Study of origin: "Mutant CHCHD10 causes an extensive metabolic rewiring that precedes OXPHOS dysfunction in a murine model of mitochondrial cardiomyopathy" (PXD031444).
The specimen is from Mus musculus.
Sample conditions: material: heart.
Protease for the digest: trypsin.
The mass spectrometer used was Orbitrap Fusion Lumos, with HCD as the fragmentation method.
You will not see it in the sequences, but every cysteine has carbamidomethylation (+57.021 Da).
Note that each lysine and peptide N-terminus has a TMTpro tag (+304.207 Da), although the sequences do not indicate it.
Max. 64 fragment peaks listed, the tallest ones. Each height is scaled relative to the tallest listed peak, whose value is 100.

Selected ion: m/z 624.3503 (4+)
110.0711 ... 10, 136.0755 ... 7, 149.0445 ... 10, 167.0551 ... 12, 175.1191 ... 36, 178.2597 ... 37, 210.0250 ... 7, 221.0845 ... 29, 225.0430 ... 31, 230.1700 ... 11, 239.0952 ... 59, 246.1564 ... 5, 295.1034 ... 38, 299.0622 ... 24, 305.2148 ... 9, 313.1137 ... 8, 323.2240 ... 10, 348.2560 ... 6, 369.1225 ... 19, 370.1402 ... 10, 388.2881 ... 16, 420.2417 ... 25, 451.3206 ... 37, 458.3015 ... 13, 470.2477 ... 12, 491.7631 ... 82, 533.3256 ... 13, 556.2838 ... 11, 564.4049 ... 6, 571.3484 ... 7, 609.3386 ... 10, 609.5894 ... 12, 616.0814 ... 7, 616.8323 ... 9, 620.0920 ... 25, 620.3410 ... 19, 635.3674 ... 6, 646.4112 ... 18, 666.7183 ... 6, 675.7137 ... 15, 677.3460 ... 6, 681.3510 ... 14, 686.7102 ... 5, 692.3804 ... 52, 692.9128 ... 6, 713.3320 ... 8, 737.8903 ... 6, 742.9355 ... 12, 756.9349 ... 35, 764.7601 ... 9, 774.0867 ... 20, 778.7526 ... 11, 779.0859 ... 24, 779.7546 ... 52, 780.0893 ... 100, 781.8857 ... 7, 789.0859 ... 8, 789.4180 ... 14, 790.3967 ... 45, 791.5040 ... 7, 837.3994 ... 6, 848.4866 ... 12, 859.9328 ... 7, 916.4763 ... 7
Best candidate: DILLRPELEELRNEHSAR
ID confidence: very high, 99%
Other candidates: none found
Modifications: only the fixed ones
Precursor mass error: +3.9 ppm
Bonds covered: 11 of 17
Residues the ladder does not order: L4-R5, P6-E7, L8-E9, L11-R12, N13-E14, H15-S16
Peak identities: [(110.0711, "Imm-H"), (175.1191, "y1"), (246.1564, "y2"), (305.2148, "intact tag"), (420.2417, "b1"), (458.3015, "b5(2+)"), (470.2477, "y4"), (491.7631, "y8(2+)"), (533.3256, "b2"), (556.2838, "y9(2+)"), (571.3484, "b7(2+)"), (620.0920, "p-17(4+)"), (620.3410, "p-17(4+) iso1"), (646.4112, "b3"), (675.7137, "b14(3+)"), (677.3460, "y11(2+)"), (692.3804, "y17(3+)"), (713.3320, "y6"), (756.9349, "b10(2+)"), (774.0867, "b17(3+)"), (781.8857, "y13-17(2+)"), (790.3967, "y13(2+)"), (859.9328, "y14-17(2+)"), (916.4763, "y15-17(2+)")]